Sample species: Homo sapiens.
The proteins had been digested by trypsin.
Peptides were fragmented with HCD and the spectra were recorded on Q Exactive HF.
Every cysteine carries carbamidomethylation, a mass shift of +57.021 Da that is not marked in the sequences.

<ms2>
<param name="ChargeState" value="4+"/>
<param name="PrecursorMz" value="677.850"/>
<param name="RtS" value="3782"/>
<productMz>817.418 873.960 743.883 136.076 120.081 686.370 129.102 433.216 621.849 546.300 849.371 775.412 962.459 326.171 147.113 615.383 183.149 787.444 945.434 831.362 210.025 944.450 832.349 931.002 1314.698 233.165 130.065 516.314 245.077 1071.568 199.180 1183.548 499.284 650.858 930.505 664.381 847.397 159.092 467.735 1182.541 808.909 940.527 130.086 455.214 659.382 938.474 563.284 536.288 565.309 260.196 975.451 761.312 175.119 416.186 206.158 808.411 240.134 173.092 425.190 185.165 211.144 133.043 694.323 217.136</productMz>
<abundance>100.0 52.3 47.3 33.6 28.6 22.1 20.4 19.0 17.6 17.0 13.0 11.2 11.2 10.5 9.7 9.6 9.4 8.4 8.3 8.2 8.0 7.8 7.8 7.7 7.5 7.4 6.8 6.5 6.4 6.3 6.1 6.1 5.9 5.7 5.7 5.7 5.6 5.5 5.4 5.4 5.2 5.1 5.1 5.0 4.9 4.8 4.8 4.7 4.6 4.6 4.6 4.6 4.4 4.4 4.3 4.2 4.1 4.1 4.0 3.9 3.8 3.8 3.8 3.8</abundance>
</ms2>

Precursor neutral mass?
2707.371 Da, from (m/z − 1.00728) × 4.

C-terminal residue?
R, arginine.

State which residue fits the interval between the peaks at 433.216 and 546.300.
For a gap of 113.084, the match is leucine or isoleucine (L/I), with residue mass 113.084.

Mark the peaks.
175.12 -> y1+ | 433.22 -> y4+ | 546.30 -> y5+ | 659.38 -> y6+ | 787.44 -> y7+ | 565.31 -> y10++ | 621.85 -> y11++ | 686.37 -> y12++ | 743.88 -> y13++ | 817.42 -> y14++ | 873.96 -> y15++ | 930.51 -> y16++ | 849.37 -> b8+ | 425.19 -> b8++ | 962.46 -> b9+ | 416.19 -> y4-NH3+ | 808.41 -> y14-H2O++ | 808.91 -> y14-NH3++ | 240.13 -> b2-NH3+ | 120.08 -> b2-H2O++ | 761.31 -> b7-NH3+ | 831.36 -> b8-H2O+ | 832.35 -> b8-NH3+ | 944.45 -> b9-H2O+ | 945.43 -> b9-NH3+ | 245.08 -> int. DE | 136.08 -> imm(Y) | 931.00 -> y16++ isotope

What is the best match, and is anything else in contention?
#1 QKEGYGDALLFDELRADQLLSNGR (very strong, 99%)